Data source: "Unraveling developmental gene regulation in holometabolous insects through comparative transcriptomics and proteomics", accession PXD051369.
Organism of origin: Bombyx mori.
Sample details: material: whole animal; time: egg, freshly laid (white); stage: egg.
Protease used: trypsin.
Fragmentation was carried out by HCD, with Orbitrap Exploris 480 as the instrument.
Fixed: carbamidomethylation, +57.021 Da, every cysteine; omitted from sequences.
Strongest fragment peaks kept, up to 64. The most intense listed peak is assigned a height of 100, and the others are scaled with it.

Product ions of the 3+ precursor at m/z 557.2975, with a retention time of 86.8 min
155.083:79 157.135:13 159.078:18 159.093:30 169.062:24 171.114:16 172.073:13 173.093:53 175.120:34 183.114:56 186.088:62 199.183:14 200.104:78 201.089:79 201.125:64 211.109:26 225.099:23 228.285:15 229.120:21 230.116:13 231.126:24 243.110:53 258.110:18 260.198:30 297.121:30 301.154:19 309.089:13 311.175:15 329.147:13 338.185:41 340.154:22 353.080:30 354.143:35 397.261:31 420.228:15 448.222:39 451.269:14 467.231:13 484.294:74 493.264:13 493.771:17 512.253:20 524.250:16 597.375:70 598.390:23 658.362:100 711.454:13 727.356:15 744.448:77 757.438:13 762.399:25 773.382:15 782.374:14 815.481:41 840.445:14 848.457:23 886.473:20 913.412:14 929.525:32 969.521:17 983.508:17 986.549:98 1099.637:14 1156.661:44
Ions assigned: 260.198 [y2 +IK], 397.261 [y3 +H], 484.294 [y4 +S], 597.375 [y5 +L], 744.448 [y6 +F], 815.481 [y7 +A], 929.525 [y8 +N], 986.549 [y9 +G], 493.771 [y9++], 1099.637 [y10 +L], 1156.661 [y11 +G], 200.104 [b3 +GAA], 329.147 [b4 +E], 762.399 [b16++], 969.521 [y9-NH3], 301.154 [a4], 243.110 [internal-GQG], 258.110 [internal-AEG], 338.185 [internal-LSH], 451.269 [internal-LSHI]
Proposed peptide: GAAEGQGLGNAFLSHIK (prob. 99%)
Molecular formula: C73H116N22O23
Precursor mass error: +7.4 ppm
Bond coverage: 13 of 16
Neutral mass: 1668.871 Da
Residues the ladder does not order: G1-A3, G5-Q6